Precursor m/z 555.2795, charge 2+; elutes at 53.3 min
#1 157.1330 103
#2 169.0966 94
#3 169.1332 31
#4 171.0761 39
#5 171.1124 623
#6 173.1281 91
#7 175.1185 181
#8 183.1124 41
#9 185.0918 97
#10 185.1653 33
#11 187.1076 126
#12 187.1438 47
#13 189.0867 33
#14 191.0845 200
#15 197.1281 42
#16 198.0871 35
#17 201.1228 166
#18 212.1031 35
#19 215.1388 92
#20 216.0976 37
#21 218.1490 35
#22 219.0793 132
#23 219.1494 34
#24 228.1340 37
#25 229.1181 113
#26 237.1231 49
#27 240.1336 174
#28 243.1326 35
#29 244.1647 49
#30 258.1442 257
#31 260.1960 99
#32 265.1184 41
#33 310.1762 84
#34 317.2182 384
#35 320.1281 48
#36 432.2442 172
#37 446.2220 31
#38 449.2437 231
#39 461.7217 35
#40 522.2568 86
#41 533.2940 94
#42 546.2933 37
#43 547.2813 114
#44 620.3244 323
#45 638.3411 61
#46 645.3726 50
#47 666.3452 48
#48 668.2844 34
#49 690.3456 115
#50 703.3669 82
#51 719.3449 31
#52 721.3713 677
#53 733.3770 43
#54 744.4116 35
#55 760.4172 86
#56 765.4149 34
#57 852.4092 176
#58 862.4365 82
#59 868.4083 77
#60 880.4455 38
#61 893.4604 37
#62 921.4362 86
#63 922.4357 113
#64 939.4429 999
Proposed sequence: AVSMTSTDGLK (99%)
Mass error: +0.9 ppm
Precursor neutral mass: 1108.544 Da
Labelled peaks:
169.0966 → internal VS-H2O
171.0761 → internal TS-H2O
171.1124 → b2
187.1076 → internal VS
189.0867 → internal TS
191.0845 → internal SM-CO
219.0793 → internal SM
240.1336 → b3-H2O
258.1442 → b3
260.1960 → y2
317.2182 → y3
320.1281 → internal SMT
432.2442 → y4
533.2940 → y5
620.3244 → y6
703.3669 → y7-H2O
721.3713 → y7
852.4092 → y8
921.4362 → y9-H2O
939.4429 → y9

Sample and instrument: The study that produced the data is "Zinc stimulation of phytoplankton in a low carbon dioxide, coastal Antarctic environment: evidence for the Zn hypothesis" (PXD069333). Cleavage enzyme: trypsin. Instrument | Orbitrap Fusion.